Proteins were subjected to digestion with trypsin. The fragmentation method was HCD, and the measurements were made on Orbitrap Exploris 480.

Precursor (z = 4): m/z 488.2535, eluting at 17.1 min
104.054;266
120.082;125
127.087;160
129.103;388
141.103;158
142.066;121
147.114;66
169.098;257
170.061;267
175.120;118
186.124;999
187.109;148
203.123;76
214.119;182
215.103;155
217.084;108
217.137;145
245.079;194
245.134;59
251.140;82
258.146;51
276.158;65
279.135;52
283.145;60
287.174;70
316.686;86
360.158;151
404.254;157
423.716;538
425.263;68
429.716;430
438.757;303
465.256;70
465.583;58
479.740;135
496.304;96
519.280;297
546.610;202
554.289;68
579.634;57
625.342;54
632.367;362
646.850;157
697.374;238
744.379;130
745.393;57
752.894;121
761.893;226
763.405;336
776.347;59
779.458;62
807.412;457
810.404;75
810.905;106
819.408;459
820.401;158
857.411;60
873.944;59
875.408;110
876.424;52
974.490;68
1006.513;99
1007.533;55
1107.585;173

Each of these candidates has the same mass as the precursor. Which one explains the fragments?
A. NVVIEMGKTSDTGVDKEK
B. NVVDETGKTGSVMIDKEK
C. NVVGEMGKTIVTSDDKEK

Candidate B. In terms of matched b and y ions, the counts are 8 for A, 18 for B and 8 for C.

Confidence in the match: almost certain
Fragment matches: a2 186.12 | y15++ 819.41 | y1-H2O 129.10 | y5 632.37 | y6 763.41 | y4 519.28 | M immonium 104.05 | int(SV-H2O) 169.10 | y13++ 697.37 | y14++ 761.89 | y15+++ 546.61 | int(DE) 245.08 | b2 214.12 | y10 1107.59 | y3 404.25 | y12++ 646.85 | int(VD) 215.10 | int(MID) 360.16 | int(SV) 187.11 | int(MI-CO) 217.14 | y14-H2O++ 752.89 | int(DE-CO) 217.08 | y15-NH3++ 810.91 | y9 1006.51 | y5++ 316.69 | y4-H2O++ 251.14 | y15-H2O++ 810.40 | int(TGK) 287.17 | y13+++ 465.26 | y10++ 554.29 | y1 147.11 | y2 276.16 | int(MI) 245.13 | y16+++ 579.63 | y6-H2O 745.39 | y2-H2O 258.15